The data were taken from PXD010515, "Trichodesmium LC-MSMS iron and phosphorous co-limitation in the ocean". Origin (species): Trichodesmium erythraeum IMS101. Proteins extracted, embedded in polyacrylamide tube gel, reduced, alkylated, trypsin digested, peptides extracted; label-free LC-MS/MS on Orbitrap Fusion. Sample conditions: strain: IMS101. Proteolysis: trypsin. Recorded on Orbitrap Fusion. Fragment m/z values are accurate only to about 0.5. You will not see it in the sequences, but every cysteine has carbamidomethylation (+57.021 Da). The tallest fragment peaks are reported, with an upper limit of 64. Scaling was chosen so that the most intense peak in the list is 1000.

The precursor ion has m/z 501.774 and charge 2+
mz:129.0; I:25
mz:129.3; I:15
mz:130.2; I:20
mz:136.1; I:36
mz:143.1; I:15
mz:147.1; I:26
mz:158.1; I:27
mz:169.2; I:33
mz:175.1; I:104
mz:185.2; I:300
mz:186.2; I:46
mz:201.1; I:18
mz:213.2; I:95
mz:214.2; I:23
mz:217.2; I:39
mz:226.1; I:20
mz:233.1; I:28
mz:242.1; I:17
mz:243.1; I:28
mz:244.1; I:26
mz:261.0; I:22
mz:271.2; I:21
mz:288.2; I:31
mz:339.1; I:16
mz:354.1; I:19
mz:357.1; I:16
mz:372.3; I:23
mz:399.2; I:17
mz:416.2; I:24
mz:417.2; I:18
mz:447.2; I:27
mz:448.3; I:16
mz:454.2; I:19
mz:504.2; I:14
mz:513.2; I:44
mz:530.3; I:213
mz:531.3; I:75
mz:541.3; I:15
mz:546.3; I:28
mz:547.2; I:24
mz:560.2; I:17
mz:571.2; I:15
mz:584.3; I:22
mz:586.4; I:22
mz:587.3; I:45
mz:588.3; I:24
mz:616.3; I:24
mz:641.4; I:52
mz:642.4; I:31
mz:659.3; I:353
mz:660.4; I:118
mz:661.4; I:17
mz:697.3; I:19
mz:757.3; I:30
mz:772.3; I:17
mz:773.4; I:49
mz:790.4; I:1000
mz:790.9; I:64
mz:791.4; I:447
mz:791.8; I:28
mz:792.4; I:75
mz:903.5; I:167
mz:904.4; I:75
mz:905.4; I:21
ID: VLMENQLR - 0.99
Share of listed intensity explained: 64%; Source protein: glutamate synthase (ferredoxin) (Tery_0466, Q119A1); Position in protein: 1118-1125; Taxon: Trichodesmium erythraeum
Peak identities:
mz,ion
175.1,y1
288.2,y2
416.2,y3
530.3,y4
659.3,y5
790.4,y6
903.5,y7
213.2,b2
587.3,b5
158.1,y1-NH3
271.2,y2-NH3
513.2,y4-NH3
641.4,y5-H2O
773.4,y6-NH3
185.2,a2
531.3,y4 iso1
660.4,y5 iso1
904.4,y7 iso1